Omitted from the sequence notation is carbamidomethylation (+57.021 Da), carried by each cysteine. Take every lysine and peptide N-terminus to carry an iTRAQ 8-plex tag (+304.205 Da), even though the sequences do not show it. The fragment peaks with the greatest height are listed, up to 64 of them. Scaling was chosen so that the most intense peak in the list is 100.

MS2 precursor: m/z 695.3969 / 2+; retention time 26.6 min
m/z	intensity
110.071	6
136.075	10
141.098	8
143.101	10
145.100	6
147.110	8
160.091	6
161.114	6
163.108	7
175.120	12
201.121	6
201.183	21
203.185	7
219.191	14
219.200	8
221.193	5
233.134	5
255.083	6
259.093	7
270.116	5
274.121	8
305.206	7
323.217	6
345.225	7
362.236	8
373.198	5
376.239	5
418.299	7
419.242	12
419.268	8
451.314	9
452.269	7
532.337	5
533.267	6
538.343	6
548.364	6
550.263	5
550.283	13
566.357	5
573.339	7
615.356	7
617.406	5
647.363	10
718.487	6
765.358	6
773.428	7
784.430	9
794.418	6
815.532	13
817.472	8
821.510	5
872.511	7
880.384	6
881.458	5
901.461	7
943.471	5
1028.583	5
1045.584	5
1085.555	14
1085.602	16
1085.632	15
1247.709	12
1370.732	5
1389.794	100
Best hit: GGVVAEVEGLR
Conf.: high, 90%
Calculated mass: 1388.7930 Da
Precursor mass error: -9.9 ppm
Backbone bonds with an ion: 5 of 10
Stretches of unproven order: G2-V4, A5-E6, V7-E8, G9-L10
Fragment assignments:
* 175.120 = y1
* 817.472 = b6
* 362.236 = b1
* 573.339 = y5
* 345.225 = y3
* 773.428 = y7
* 1028.583 = y10
* 1045.584 = b8

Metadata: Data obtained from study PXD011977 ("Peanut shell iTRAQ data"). The biological source of the sample is Arachis hypogaea. The sample: run type: fraction series; material: shell; extract: high-pH reversed-phase peptide fraction; itraq channels: mixed treatment conditions. Proteins were digested with trypsin. The peptides were measured on TripleTOF 5600.